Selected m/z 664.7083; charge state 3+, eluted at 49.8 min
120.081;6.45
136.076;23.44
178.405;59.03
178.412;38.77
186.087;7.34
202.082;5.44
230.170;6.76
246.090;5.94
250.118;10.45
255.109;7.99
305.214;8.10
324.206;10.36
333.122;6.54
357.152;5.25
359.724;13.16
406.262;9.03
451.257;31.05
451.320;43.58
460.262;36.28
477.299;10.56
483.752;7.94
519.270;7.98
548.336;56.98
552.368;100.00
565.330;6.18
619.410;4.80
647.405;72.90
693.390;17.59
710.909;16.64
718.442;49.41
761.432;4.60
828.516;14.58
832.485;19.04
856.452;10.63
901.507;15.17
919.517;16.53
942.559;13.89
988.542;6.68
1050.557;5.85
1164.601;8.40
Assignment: [+304.2071]-TAAVANSMNYLTK[+304.2071]
Est. probability: 0.99
Chemical formula: C75[13C]14H148N18[15N]4O26S | Theoretical neutral mass: 1991.1007 Da | Error: +1.2 ppm | Share of listed intensity explained: 62% | Bond coverage: 11 of 12 | Residues whose order the peaks leave open: Y10-L11
Assignments:
y2 552.368
b4 647.405
b3 548.336
b5 718.442
y1 451.320
imm Y 136.076
b6 832.485
b7 919.517
b7-H2O 901.507
y4 828.516
y5 942.559
b2 477.299
b1 406.262
b9 1164.601
cleaved tag 305.214
internal AN 186.087
internal NSM 333.122
internal MN 246.090
b8 1050.557
internal NS 202.082
a4 619.410

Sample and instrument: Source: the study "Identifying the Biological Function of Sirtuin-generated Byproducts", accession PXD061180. Derived from Homo sapiens. Sample details: strain: HCT116; material: cell lysate; extract: soluble fraction after 48-58 °C heat gradient; multiplexed treatments: water control, O-acetyl-ADP-ribose, ADP-ribose, nicotinamide, NAD, AMP (1 mM each). Protein cleavage by trypsin. Run on Orbitrap Fusion Lumos, fragmented with HCD.